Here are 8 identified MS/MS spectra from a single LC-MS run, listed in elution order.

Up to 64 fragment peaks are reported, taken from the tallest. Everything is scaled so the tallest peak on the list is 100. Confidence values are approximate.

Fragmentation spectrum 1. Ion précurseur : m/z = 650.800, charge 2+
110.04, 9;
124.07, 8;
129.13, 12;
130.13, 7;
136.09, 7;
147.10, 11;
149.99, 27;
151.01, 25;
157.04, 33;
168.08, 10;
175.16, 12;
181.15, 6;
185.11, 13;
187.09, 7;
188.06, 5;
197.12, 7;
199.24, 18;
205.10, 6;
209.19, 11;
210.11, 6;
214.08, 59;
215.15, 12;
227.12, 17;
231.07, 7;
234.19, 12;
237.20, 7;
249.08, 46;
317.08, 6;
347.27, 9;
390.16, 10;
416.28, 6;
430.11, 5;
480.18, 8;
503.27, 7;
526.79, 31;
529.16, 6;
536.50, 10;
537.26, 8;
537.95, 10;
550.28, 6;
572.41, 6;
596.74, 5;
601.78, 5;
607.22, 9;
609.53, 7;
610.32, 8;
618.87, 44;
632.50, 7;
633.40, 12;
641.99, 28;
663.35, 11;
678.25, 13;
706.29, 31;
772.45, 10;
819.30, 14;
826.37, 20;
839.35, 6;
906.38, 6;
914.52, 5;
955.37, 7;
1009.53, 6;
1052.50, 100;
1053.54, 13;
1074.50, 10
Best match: TM[+15.9949]PEYC[+57.0215]GVISK
Estimated probability: 0.99
Peaks accounted for: 1052.50: y9; 249.08: b2; 526.79: y9^2+; 641.99: parent-H2O^2+; 826.37: y7; 1053.54: y9 isotope; 234.19: y2; 129.13: y1-H2O; 147.10: y1; 663.35: y6; 347.27: y3; 503.27: y5; 231.07: b2-H2O; 955.37: y8; 136.09: imm. Y

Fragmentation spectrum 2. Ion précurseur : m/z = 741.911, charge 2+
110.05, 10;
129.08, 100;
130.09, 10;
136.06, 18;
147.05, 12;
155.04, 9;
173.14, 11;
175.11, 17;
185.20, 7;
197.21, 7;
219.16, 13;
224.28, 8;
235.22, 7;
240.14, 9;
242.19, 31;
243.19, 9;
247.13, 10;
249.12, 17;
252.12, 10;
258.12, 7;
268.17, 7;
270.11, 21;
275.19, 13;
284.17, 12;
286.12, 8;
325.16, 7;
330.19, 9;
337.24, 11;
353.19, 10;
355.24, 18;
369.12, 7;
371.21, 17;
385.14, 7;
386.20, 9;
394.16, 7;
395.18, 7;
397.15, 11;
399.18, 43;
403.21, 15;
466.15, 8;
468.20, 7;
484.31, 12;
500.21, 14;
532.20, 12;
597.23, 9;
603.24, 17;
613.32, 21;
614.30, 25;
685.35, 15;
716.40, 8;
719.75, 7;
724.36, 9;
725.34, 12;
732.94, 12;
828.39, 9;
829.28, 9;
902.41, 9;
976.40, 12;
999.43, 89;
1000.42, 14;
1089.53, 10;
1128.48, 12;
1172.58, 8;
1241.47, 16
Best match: IKLEPGELAEQGAK
Estimated probability: 0.99
Peaks accounted for: 129.08: y1-H2O; 999.43: y10; 242.19: b2; 355.24: b3; 603.24: y6; 1241.47: y12; 403.21: y4; 685.35: y13^2+; 1000.42: y10 isotope; 500.21: y10^2+; 275.19: y3; 1128.48: y11; 732.94: parent-H2O^2+; 484.31: b4; 532.20: y5; 147.05: y1; 337.24: b3-H2O; 902.41: y9; 828.39: y8-NH3; 386.20: y4-NH3; 716.40: y7; 224.28: b2-H2O; 466.15: b4-H2O; 258.12: y3-NH3; 385.14: y4-H2O

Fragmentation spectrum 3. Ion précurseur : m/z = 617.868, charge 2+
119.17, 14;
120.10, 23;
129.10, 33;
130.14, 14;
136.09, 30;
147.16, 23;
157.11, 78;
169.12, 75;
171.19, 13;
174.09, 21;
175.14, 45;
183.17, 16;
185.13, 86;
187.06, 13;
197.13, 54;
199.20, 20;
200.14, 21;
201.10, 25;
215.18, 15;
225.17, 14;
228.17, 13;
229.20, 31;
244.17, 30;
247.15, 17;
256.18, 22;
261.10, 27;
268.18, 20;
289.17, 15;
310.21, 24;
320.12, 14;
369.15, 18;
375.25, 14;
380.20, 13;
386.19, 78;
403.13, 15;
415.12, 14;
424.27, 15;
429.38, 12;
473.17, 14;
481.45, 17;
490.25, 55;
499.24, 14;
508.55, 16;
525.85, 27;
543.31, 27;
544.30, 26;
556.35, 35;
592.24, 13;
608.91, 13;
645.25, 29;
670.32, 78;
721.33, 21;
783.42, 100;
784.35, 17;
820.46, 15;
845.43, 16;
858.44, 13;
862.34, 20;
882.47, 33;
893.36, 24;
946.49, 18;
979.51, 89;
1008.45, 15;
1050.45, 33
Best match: AIAPVLNGIPNR
Estimated probability: 0.99
Peaks accounted for: 783.42: y7; 979.51: y9; 185.13: b2; 670.32: y6; 157.11: a2; 386.19: y3; 490.25: y9^2+; 175.14: y1; 556.35: y5; 882.47: y8; 1050.45: y10; 525.85: y10^2+; 256.18: b3; 369.15: y3-NH3; 946.49: b10; 784.35: y7 isotope; 424.27: a5; 289.17: y2; 499.24: y4; 608.91: parent-H2O^2+; 228.17: a3

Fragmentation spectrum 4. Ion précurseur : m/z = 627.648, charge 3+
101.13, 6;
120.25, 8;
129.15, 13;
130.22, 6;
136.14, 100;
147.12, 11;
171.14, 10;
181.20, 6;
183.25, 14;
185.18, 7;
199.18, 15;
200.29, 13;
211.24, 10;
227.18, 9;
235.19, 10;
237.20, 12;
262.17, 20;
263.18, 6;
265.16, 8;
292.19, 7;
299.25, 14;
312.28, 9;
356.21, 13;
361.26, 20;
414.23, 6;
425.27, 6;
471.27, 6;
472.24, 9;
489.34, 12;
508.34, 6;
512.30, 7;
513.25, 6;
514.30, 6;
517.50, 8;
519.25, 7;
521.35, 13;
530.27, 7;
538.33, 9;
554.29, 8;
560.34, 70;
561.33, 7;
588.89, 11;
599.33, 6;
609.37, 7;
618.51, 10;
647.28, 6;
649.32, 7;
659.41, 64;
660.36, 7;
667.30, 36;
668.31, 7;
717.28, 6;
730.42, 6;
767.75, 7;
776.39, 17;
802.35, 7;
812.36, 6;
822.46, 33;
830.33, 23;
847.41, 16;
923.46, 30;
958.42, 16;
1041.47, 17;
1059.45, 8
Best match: LPTPEEYQTYVAQVDK
Estimated probability: 0.99
Peaks accounted for: 136.14: imm. Y; 560.34: y5; 659.41: y6; 667.30: b6; 822.46: y7; 923.46: y8; 830.33: b7; 262.17: y2; 361.26: y3; 1041.47: b9-H2O; 776.39: y13-H2O^2+; 958.42: b8; 183.25: a2; 129.15: y1-H2O; 489.34: y4; 147.12: y1; 211.24: b2; 538.33: b5; 472.24: y4-NH3; 312.28: b3; 517.50: y9-H2O^2+; 1059.45: b9; 530.27: b9^2+; 561.33: y5 isotope; 668.31: b6 isotope; 660.36: y6 isotope; 649.32: b6-H2O; 181.20: y3^2+; 812.36: b7-H2O

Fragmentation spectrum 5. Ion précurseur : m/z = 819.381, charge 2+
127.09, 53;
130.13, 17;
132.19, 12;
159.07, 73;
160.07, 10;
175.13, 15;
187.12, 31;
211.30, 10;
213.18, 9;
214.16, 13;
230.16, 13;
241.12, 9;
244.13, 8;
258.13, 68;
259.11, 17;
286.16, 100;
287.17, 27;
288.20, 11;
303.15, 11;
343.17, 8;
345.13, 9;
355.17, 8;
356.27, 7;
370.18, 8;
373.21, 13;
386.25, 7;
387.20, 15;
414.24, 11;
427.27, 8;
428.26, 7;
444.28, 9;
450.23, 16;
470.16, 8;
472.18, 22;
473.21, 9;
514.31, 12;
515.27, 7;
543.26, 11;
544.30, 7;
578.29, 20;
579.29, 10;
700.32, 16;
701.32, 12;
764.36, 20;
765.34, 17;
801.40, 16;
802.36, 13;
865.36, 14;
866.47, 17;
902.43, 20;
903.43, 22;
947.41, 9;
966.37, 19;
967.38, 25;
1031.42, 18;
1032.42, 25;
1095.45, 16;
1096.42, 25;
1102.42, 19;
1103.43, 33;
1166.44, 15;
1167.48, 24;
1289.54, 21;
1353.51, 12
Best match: VWWAETTWQM[+15.9949]QR
Estimated probability: 0.99
Peaks accounted for: 286.16: b2; 159.07: imm. W; 258.13: a2; 472.18: b3; 578.29: y4; 764.36: y5; 966.37: y7; 450.23: y3; 1095.45: y8; 1166.44: y9; 175.13: y1; 865.36: y6; 543.26: b4; 303.15: y2; 579.29: y4 isotope; 444.28: a3; 473.21: b3 isotope

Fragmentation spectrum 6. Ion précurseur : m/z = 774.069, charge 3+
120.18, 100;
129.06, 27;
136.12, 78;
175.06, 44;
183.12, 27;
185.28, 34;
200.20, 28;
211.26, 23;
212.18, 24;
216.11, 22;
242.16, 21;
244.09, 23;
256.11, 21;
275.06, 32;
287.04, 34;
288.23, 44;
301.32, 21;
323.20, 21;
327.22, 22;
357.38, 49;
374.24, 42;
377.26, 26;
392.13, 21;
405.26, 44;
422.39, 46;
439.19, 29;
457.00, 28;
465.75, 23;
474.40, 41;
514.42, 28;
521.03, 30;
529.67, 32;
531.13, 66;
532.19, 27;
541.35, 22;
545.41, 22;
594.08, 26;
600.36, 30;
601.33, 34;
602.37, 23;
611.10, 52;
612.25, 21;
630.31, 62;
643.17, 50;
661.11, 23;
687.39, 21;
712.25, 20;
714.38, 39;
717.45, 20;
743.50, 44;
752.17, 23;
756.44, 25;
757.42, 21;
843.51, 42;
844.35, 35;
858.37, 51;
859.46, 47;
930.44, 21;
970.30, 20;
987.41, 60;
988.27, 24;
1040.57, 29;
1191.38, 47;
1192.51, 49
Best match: VM[+15.9949]QTGELTRTEVDELTRAVR
Estimated probability: 0.90
Peaks accounted for: 858.37: b8-H2O; 175.06: y1; 1040.57: y9-H2O; 327.22: y3-H2O; 256.11: y2-H2O

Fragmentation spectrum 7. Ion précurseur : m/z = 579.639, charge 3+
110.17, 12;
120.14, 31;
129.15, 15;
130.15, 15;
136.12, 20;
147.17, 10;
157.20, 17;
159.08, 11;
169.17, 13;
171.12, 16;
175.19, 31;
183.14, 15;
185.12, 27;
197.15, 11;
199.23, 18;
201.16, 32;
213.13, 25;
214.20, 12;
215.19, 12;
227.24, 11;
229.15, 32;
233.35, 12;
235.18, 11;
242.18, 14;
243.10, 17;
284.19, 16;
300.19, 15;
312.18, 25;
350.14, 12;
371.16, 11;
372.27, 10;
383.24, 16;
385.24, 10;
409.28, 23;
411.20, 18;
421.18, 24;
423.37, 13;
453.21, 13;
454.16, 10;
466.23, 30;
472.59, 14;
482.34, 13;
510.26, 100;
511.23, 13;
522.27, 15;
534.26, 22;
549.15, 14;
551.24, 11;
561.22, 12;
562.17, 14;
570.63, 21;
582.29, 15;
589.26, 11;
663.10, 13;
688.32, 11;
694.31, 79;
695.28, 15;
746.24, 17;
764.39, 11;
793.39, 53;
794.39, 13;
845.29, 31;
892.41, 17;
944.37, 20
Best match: IDAYAPDVVVLAGFMR
Estimated probability: 0.99
Peaks accounted for: 510.26: y4; 694.31: y6; 793.39: y7; 201.16: a2; 229.15: b2; 845.29: b8; 120.14: imm. F; 175.19: y1; 534.26: b5; 944.37: b9; 136.12: imm. Y; 892.41: y8; 746.24: b7; 522.27: b10^2+; 695.28: y6 isotope; 300.19: b3; 423.37: b8^2+; 511.23: y4 isotope; 794.39: y7 isotope; 453.21: y3; 227.24: y3^2+

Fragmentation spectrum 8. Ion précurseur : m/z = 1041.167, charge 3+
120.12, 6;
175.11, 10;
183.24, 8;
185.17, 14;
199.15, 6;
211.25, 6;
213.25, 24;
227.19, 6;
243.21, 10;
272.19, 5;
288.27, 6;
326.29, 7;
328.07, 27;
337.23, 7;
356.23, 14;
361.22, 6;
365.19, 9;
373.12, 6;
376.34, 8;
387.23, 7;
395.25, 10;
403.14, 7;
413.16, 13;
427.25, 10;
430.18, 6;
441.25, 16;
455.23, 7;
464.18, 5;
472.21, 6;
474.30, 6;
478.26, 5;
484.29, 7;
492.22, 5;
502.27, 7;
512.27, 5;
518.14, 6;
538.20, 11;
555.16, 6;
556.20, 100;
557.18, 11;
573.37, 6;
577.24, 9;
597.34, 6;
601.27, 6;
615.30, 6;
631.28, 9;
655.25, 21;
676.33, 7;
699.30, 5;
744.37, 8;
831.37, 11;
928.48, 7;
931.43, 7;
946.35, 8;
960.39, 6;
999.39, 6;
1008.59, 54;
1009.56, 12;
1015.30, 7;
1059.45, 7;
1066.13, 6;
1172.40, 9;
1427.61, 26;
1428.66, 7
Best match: LVIEC[+57.0215]TGM[+15.9949]ADPGPIIQTFFSHDVLC[+57.0215]ER
Estimated probability: 0.99
Peaks accounted for: 1008.59: y17^2+; 213.25: b2; 655.25: y10^2+; 185.17: a2; 175.11: y1; 427.25: a4; 577.24: y4; 1015.30: y8; 676.33: y5; 326.29: b3; 455.23: b4; 931.43: y15^2+; 928.48: y7; 120.12: imm. F; 1066.13: y18^2+; 597.34: b5-H2O; 615.30: b5; 464.18: y3

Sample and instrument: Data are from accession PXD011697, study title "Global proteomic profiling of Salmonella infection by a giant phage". Biological source: Salmonella phage SPN3US. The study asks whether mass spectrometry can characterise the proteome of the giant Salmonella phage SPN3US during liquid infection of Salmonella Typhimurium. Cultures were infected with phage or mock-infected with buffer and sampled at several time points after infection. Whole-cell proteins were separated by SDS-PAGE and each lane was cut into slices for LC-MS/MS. Experimental condition: material: cells; medium: M9CA medium with glucose. Proteolysis was carried out with trypsin. Mass spectrometer used: Orbitrap Fusion Lumos. Fragment m/z values are accurate only to about 0.5.